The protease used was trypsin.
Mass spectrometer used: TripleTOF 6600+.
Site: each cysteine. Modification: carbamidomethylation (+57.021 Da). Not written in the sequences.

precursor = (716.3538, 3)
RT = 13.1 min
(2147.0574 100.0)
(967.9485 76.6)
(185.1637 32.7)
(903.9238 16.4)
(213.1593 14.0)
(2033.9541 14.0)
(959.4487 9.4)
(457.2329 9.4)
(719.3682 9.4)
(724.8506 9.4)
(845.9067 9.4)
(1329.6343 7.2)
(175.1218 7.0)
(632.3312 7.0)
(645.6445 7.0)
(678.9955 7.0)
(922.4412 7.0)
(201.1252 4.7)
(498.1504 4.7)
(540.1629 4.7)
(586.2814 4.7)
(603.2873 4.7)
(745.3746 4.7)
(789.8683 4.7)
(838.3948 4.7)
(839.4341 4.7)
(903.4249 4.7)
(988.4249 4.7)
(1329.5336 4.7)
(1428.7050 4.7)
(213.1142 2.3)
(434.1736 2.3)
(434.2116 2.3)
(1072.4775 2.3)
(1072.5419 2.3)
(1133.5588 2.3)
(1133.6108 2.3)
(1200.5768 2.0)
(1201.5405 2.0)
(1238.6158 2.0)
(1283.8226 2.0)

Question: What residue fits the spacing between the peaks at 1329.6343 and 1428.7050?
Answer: The separation is 99.0707, consistent with valine (V) at residue mass 99.0684.

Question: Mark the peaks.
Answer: 175.1218 y1, 185.1637 a2, 213.1593 b2, 457.2329 b4, 603.2873 y10++, 632.3312 y5, 719.3682 y6, 724.8506 y12++, 845.9067 y14++, 903.4249 y15++, 922.4412 b16++, 959.4487 y16-NH3++, 967.9485 y16++, 1200.5768 b10, 1329.6343 b11, 1428.7050 b12, 2033.9541 y17

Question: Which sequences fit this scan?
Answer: IVEDIESREEEVSAKEER
Reliability: very high

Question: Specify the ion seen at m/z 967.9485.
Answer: The peak at m/z 967.9485 belongs to y16++, i.e. the last 16 residues (EDIESREEEVSAKEER), charge 2+.